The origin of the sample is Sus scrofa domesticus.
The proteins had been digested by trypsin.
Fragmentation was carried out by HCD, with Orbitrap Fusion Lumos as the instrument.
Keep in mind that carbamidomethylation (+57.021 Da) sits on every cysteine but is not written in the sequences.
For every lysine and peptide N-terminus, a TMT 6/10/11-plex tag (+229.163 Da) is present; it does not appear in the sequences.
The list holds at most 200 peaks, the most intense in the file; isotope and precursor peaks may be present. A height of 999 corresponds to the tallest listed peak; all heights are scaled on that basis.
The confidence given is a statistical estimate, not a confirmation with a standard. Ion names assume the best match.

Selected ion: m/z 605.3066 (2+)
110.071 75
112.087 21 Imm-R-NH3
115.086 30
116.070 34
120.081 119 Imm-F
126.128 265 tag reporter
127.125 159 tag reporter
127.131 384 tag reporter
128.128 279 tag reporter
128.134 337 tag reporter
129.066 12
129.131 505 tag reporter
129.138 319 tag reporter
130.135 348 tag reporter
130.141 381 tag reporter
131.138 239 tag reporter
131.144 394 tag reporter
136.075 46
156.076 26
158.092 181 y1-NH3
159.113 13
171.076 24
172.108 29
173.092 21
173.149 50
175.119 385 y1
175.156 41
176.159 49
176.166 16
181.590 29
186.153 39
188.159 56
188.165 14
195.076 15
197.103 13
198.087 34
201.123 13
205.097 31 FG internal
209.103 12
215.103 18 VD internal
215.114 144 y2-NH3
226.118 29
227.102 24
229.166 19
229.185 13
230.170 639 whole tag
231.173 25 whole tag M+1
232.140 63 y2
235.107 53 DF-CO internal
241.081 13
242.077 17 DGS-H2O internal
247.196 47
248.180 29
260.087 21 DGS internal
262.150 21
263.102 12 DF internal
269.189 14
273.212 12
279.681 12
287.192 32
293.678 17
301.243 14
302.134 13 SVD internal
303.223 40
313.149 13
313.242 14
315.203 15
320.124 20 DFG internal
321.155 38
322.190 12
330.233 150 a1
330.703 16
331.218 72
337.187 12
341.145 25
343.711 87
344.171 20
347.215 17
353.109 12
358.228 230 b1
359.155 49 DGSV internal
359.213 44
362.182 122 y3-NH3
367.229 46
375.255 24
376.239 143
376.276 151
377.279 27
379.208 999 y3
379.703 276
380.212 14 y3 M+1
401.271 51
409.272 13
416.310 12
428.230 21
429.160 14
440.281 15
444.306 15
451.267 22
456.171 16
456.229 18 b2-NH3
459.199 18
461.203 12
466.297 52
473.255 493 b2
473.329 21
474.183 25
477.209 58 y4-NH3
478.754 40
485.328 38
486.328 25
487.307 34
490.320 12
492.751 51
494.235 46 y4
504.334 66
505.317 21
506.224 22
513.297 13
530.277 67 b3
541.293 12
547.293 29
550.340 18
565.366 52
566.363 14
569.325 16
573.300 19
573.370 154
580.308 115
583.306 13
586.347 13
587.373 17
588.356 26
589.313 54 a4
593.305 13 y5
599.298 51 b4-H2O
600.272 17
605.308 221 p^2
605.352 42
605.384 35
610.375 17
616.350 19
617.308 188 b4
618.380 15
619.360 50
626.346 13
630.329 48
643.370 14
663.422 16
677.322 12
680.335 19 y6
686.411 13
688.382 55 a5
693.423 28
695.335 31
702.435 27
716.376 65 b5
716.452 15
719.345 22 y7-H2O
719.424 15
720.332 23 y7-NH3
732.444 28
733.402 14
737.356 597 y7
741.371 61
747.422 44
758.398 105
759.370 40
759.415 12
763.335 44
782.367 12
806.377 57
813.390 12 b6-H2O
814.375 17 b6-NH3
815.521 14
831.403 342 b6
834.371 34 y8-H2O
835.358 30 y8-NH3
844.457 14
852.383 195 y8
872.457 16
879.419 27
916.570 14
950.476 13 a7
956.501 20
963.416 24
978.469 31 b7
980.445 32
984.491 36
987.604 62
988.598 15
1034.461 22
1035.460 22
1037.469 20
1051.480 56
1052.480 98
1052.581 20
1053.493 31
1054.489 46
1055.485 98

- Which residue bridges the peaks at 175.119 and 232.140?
  Measured gap 57.021 versus residue mass 57.021: a match to glycine (G).

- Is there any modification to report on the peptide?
  No, none to report.

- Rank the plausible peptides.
  QDGSVDFGR - very high, 99%
Probably mixed in: RAEGDPEVIDQK (3+), giving y1 376.276 | y2 504.334 | b3 586.347 | y3 619.360 | b4 643.370 | y4 732.444 | b5 758.398 | b7 984.491